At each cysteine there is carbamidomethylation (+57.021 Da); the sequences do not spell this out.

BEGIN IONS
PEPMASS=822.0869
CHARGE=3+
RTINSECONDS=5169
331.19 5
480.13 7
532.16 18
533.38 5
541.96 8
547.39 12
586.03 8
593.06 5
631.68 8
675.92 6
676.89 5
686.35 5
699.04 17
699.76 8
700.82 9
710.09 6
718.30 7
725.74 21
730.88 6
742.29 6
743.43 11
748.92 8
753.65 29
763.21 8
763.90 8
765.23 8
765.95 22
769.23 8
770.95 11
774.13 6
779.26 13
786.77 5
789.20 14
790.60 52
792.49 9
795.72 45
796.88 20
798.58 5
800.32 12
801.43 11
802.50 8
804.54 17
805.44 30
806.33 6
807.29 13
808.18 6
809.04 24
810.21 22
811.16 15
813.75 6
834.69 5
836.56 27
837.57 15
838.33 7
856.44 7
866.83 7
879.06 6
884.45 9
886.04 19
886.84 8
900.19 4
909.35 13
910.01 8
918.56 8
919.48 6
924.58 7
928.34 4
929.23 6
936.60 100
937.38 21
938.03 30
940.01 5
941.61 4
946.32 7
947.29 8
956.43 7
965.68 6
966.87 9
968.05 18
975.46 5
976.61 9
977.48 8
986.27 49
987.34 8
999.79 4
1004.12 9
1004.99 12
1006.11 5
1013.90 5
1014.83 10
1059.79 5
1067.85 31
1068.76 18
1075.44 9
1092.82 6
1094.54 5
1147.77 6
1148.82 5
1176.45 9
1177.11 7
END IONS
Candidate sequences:
1. IGCYVTVFQNISNLRDVFYR, near certain, 99%
PTMs: only the fixed ones
Elemental formula: C112H170N30O31S
Calculated monoisotopic mass: 2463.2369 Da
Bonds covered: 9 of 19
Observed mass: 2463.239 Da
Explained peaks:
593.06,b5
699.04,y5
748.92,b13²⁺
763.21,y12²⁺
805.44,b14²⁺
836.56,y13²⁺
886.04,y14²⁺
936.60,y15²⁺
986.27,y16²⁺
1067.85,y17²⁺

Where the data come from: Digestion protease: trypsin. Which fragmentation method? CID. MS2 resolution: low (0.5 m/z tolerance).